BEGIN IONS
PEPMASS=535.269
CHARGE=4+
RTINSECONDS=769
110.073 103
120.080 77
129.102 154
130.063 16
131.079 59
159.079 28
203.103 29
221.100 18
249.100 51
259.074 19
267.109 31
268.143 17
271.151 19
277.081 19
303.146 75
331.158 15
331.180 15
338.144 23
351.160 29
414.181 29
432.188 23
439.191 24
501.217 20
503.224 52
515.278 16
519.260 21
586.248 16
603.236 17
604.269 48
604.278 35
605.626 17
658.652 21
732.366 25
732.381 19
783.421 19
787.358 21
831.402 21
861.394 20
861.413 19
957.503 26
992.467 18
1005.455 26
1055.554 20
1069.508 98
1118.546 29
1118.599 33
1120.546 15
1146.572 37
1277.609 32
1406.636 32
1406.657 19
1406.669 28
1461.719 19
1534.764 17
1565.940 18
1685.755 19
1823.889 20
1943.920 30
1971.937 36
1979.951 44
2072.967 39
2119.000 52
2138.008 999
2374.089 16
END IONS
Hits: {"SAKEM(+15.99)QRWIMEKTAEHF": "85%"}
Modifications: oxidation on M5 | Calculated monoisotopic mass: 2137.0085 Da | From protein: 45 kDa calcium-binding protein (SDF4, Q9BRK5) | Protein positions: 119-135 | Organism: Homo sapiens | Observed mass: 2137.047 Da | Residues the ladder does not order: S1-A2, K3-I9, H16-F17
Annotated peaks: H immonium 110.073; F immonium 120.080; a(2) 131.079; b(2) 159.079; y(2) 303.146; AEH internal 338.144; y(3)-H2O 414.181; y(3) 432.188; TAEH internal 439.191; y(4) 503.224; precursor-CH4SO^4+ 519.260; y(5) 604.269; y(6) 732.366; y(7) 861.413; y(8) 992.467; precursor^2+ 1069.508; b(9) 1146.572; b(10) 1277.609; b(11) 1406.657; b(12) 1534.764; y(15) 1979.951; precursor 2138.008

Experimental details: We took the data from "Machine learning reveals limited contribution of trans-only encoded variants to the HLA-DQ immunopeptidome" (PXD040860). This one is from Homo sapiens. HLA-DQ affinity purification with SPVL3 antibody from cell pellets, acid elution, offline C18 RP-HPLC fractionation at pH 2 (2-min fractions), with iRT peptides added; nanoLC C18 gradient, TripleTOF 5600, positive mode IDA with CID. Experimental condition: run type: fraction series; strain: IHW09061; material: HLA-homozygous B lymphoblastoid cells; medium: RPMI with 15% fetal bovine serum and sodium pyruvate; extract: HLA-DQ-bound peptides (SPVL3 antibody affinity eluate); fraction: RP-HPLC fraction 23. Enzyme field: none; sample not digested. Acquisition instrument: TripleTOF 5600.